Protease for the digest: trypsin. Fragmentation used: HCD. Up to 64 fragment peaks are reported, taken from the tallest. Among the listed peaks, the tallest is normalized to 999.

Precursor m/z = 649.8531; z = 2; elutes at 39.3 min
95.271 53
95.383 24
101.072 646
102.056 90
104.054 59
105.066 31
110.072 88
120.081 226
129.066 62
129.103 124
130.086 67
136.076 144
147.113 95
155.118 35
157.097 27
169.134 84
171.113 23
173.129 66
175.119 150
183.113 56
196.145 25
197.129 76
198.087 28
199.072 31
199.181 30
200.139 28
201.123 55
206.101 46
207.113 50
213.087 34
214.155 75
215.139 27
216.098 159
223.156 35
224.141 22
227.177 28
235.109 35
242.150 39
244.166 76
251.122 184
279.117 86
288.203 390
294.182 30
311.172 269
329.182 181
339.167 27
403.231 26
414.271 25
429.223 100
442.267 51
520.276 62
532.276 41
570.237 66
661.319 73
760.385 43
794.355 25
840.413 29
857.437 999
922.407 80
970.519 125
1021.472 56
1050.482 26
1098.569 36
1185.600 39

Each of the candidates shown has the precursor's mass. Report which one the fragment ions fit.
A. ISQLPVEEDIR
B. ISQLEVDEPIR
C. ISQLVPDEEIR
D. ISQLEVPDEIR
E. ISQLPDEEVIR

A fits best. b and y ion matches: 14 for A, 10 for B, 11 for C, 11 for D and 11 for E.

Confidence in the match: confident, 99%
Interpreted peaks: 175.119 y1; 288.203 y2; 403.231 y3; 532.276 y4; 661.319 y5; 760.385 y6; 857.437 y7; 429.223 y7++; 970.519 y8; 1098.569 y9; 1185.600 y10; 201.123 b2; 329.182 b3; 442.267 b4; 840.413 y7-NH3; 183.113 b2-H2O; 311.172 b3-H2O; 173.129 a2; 414.271 a4; 169.134 int(PV-CO); 197.129 int(PV); 198.087 int(SQ-H2O); 214.155 int(QL-CO); 216.098 int(SQ); 242.150 int(QL); 570.237 int(PVEED); 101.072 Imm-Q; 102.056 Imm-E